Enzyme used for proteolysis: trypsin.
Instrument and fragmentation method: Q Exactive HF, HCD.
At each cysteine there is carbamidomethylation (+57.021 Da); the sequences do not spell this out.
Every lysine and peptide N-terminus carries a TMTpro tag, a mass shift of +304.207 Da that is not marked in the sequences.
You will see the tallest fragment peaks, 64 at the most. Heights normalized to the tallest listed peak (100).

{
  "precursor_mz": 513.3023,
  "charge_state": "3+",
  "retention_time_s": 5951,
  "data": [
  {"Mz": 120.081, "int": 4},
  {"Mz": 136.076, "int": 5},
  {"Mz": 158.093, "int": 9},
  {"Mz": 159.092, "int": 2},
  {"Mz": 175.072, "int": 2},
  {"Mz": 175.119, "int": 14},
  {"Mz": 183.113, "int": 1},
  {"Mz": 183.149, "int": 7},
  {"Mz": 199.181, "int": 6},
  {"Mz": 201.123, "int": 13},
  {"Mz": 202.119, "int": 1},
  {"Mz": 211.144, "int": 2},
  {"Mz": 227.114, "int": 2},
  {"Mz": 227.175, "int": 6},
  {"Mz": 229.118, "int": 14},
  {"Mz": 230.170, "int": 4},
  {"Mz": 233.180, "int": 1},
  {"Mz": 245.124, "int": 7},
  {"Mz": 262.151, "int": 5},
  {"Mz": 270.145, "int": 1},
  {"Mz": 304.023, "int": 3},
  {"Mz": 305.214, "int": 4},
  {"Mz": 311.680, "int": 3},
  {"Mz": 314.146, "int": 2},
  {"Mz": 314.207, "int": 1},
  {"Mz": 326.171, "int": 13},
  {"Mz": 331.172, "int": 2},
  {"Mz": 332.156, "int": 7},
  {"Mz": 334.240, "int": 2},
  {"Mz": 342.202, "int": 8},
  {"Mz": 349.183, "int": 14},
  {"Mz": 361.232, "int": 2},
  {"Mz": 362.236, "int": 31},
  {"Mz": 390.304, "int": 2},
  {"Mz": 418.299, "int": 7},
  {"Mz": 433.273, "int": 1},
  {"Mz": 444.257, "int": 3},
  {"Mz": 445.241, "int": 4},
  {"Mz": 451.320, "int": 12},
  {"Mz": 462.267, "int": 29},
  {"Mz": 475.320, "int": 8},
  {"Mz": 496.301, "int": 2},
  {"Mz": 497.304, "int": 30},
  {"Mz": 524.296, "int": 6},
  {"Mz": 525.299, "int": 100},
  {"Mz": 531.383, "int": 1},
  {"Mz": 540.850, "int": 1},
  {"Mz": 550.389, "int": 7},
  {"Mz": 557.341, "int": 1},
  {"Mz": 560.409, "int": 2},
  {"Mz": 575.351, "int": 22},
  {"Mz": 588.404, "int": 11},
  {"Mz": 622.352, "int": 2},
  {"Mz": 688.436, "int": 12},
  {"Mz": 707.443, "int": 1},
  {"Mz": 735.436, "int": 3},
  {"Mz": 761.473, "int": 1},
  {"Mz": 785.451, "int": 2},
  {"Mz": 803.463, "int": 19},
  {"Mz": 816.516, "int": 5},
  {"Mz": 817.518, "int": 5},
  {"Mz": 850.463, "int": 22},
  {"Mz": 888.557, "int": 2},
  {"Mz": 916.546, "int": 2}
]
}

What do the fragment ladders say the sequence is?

The 3+ precursor ion, m/z 513.3023, has neutral mass 1536.885 Da.

y ions, from the C-terminus, starting at water plus a proton (19.018):
y1 175.119: +156.101 = R
y2 262.151: +87.032 = S
y3 349.183: +87.032 = S
y4 462.267: +113.084 = L/I
y5 575.351: +113.084 = L/I
y6 688.436: +113.085 = L/I
y7 803.463: +115.027 = D
y8 916.546: +113.083 = L/I
From the final y ion to the full peptide (MH+): 621.35 = tentatively M + W, after taking off the terminal +304.21, order unknown

b-ion ladder, read starting at the N-terminus, from a single proton (1.007):
b1 362.236: +361.229 = G with the terminal +304.21
b2 525.299: +163.063 = Y
b3 622.352: +97.053 = P
b4 735.436: +113.084 = L/I
b5 850.463: +115.027 = D

The peptide comes out as GYPIDILLSSR, calculated mass 1536.884 Da. The mass differences alone cannot distinguish L from I.

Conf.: 0.99
Labelled peaks: 525.299: b2, 362.236: b1, 497.304: a2, 462.267: y4, 575.351: y5, 850.463: b5, 803.463: y7, 349.183: y3, 229.118: internal-ID, 175.119: y1, 201.123: internal-LS, 326.171: internal-PID, 688.436: y6, 158.093: y1-17, 342.202: internal-IDI, 332.156: y3-17, 245.124: y2-17, 183.149: internal-PI-28, 199.181: internal-IL-28, 227.175: internal-IL, 136.076: imm(Y), 262.151: y2, 305.214: whole tag, 445.241: y4-17, 735.436: b4, 444.257: y4-18, 211.144: internal-PI, 785.451: y7-18, 916.546: y8, 175.072: internal-SS, 334.240: a1, 622.352: b3, 331.172: y3-18, 314.207: internal-LLS, 183.113: internal-LS-18, 707.443: a4, 557.341: y5-18